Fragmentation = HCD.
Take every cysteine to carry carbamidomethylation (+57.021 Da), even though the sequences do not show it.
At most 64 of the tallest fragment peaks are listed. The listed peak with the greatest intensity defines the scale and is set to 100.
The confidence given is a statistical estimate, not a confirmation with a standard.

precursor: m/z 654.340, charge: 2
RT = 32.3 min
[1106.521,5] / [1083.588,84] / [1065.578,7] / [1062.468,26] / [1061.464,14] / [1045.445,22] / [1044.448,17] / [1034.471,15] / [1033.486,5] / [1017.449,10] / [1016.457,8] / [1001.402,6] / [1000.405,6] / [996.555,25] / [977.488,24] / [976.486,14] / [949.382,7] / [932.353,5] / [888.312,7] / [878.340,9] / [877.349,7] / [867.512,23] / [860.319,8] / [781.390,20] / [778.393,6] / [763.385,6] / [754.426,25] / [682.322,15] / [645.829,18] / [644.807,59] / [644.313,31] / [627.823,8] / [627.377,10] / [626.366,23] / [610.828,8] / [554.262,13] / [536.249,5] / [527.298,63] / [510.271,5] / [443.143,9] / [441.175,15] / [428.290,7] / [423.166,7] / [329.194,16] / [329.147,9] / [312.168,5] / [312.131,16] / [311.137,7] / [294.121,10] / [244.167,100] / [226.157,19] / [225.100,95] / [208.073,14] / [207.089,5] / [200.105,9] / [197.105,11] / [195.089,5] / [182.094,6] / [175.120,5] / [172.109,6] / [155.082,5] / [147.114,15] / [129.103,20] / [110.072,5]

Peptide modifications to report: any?
No reportable modification.

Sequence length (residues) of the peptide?
Residue count: 12.

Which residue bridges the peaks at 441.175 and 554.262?
gap=113.087; residue=leucine or isoleucine (L/I); residue mass=113.084

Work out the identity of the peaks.
* 175.120 = y_1 +R
* 329.194 = y_3 +PG
* 527.298 = y_5 +PT
* 626.366 = y_6 +V
* 754.426 = y_7 +Q
* 867.512 = y_8 +L
* 996.555 = y_9 +E
* 1083.588 = y_10 +S
* 610.828 = y_11^2 +H
* 225.100 = b_2 +SH
* 312.131 = b_3 +S
* 441.175 = b_4 +E
* 554.262 = b_5 +L
* 682.322 = b_6 +Q
* 781.390 = b_7 +V
* 312.168 = y_3-17
* 510.271 = y_5-17
* 1065.578 = y_10-18
* 207.089 = b_2-18
* 294.121 = b_3-18
* 423.166 = b_4-18
* 536.249 = b_5-18
* 763.385 = b_7-18
* 197.105 = a_2
* 645.829 = prec-17^2
* 155.082 = internal PG
* 110.072 = Imm-H

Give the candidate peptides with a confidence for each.
SHSELQVPTPGR
ID confidence: highly likely

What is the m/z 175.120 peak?
The peak at m/z 175.120 belongs to y_1, i.e. the last residue (R), charge 1+.

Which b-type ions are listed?
b2, b3, b4, b5, b6 and b7.